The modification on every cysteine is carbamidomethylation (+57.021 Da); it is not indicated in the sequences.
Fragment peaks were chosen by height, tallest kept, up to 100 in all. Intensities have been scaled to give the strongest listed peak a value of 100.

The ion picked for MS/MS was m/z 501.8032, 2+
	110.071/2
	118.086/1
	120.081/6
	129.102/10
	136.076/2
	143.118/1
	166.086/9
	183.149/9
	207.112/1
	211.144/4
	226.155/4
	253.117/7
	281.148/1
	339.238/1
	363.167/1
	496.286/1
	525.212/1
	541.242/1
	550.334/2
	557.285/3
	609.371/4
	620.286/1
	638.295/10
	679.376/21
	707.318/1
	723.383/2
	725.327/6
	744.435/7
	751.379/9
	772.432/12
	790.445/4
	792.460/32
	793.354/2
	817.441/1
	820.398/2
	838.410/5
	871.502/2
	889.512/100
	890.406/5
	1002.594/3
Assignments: 118.086 (y1 +V) | 281.148 (y2 +Y) | 550.334 (y4 +RL) | 679.376 (y5 +E) | 792.460 (y6 +I) | 889.512 (y7 +P) | 211.144 (b2 +IP) | 609.371 (b5 +IER) | 871.502 (y7-H2O) | 183.149 (a2) | 1002.594 (parent) | 496.286 (internal-PIER) | 772.432 (internal-PIERLY) | 136.076 (imm Y)
Suggested sequence: IPIERLYV
Match probability: 0.99
Close rivals: nothing close
Modifications: none | Theoretical neutral mass: 1001.5910 Da | Precursor error: +0.9 ppm | Intensity explained: 65% | Source protein: Alanine--tRNA ligase, cytoplasmic (AARS1, P49588) | Position in protein: 128-135 | Order taken from the database: none

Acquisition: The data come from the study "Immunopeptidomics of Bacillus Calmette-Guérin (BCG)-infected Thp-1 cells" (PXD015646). Conditions of this sample: organism: Homo sapiens infected with Mycobacterium bovis BCG; strain: THP-1; material: macrophage-like cells (PMA-differentiated); treatment: infection with BCG-GFP; extract: HLA class I-bound peptides (W6/32 immunoprecipitation); fraction: pooled even HPLC fractions. Note that the peptides were measured with no protease digestion. The measurements were made on Orbitrap Fusion Lumos.